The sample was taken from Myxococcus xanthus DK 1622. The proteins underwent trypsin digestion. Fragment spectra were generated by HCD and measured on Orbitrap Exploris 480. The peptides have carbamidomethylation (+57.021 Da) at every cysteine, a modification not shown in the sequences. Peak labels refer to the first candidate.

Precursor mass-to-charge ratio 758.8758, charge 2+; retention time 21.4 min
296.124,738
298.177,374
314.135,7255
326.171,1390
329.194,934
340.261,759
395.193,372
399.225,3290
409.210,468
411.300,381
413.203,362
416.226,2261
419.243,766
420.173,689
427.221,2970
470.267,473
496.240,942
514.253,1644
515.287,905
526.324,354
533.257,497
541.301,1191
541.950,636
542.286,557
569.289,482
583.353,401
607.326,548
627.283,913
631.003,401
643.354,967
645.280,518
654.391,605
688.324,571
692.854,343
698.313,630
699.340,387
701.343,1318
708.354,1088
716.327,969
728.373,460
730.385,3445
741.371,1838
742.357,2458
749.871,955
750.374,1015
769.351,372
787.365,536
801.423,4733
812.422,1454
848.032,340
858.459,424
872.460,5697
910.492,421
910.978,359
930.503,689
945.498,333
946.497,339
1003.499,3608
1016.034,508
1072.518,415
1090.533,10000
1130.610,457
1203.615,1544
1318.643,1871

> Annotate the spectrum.
329.194 is y3 +GRP | 416.226 is y4 +S | 643.354 is y6 +QV | 730.385 is y7 +S | 801.423 is y8 +A | 872.460 is y9 +A | 1003.499 is y10 +M | 1090.533 is y11 +S | 1203.615 is y12 +I | 1318.643 is y13 +D | 708.354 is y14++ +P | 314.135 is b3 +TPD | 427.221 is b4 +I | 514.253 is b5 +S | 716.327 is b7 +MA | 787.365 is b8 +A | 701.343 is b14++ | 1072.518 is y11-H2O | 699.340 is y14-H2O++ | 296.124 is b3-H2O | 409.210 is b4-H2O | 496.240 is b5-H2O | 627.283 is b6-H2O | 698.313 is b7-H2O | 769.351 is b8-H2O | 399.225 is a4 | 749.871 is precursor-H2O++ | 326.171 is int(PDI) | 413.203 is int(PDIS) | 750.374 is precursor-H2O++ M+1

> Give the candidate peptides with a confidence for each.
TPDISMAASQVSGRP, probability 99%

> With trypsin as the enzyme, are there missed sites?
The peptide contains none.

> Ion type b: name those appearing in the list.
b3, b4, b5, b7, b8 and b14.